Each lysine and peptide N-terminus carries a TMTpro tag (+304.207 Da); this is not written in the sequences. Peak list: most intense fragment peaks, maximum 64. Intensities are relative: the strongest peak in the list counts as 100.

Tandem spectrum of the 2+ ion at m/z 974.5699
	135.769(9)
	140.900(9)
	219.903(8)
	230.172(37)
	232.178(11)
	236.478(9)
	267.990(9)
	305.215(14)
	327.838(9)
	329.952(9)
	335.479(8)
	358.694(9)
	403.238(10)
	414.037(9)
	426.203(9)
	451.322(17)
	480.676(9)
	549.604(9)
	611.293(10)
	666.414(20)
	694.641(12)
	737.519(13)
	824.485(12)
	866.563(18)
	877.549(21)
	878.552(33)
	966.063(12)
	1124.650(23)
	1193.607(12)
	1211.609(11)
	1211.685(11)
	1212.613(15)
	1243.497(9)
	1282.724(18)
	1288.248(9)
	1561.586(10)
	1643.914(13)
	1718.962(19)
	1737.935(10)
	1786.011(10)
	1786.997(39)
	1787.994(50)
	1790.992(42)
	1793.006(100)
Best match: KEEESAGGTK (99%)
Mods: only the fixed ones; Chemical formula: C65[13C]21H145N15[15N]6O28; Bonds covered: 6 of 9; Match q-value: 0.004; Protein match: NEDD8-conjugating enzyme Ubc12 (Ube2m, P61082); Species: Mus musculus; Neutral mass: 1947.125 Da
Fragment matches:
y1 +K 451.322
y4 +GGT 666.414
y6 +SA 824.485
y9 +EEE 1211.609
b1 +K 737.519
b2 +E 866.563
b4 +EE 1124.650
b5 +S 1211.685
b6 +A 1282.724
y9-18 1193.607
intact tag 305.215
y9 13C 1212.613

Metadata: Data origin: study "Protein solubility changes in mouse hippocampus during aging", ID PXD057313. Biological source: Mus musculus. Sample conditions: run type: fraction series; material: hippocampus; fraction: 40. enzyme=trypsin. Instrument and fragmentation method: Orbitrap Exploris 480, HCD.